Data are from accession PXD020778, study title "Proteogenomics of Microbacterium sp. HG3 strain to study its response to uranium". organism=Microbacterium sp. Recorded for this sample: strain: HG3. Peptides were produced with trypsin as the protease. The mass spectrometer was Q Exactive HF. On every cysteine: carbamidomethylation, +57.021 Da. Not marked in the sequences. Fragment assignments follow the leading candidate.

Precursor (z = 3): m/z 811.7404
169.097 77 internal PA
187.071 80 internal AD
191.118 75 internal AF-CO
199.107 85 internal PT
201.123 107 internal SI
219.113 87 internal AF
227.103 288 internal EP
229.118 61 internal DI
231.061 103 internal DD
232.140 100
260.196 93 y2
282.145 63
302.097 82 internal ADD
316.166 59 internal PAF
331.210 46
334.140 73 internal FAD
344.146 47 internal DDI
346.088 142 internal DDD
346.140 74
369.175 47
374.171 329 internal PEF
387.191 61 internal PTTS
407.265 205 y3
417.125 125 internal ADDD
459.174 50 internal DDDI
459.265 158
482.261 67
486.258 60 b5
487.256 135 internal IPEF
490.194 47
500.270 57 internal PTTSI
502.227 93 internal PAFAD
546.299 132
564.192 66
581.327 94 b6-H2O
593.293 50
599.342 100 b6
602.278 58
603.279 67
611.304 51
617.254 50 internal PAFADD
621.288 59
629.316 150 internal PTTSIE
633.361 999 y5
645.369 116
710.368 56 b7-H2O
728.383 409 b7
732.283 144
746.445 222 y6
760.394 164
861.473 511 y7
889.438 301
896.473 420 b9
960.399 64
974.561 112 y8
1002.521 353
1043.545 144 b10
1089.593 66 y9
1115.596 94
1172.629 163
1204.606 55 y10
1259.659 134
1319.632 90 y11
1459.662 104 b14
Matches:
#1 VPTTSIEPAFADDDIDIPEFLK 98%
Modifications: none
Elemental formula: C111H169N23O38
Mass error: -0.2 ppm
Bonds covered: 14 of 21
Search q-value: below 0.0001
Neutral mass: 2432.199 Da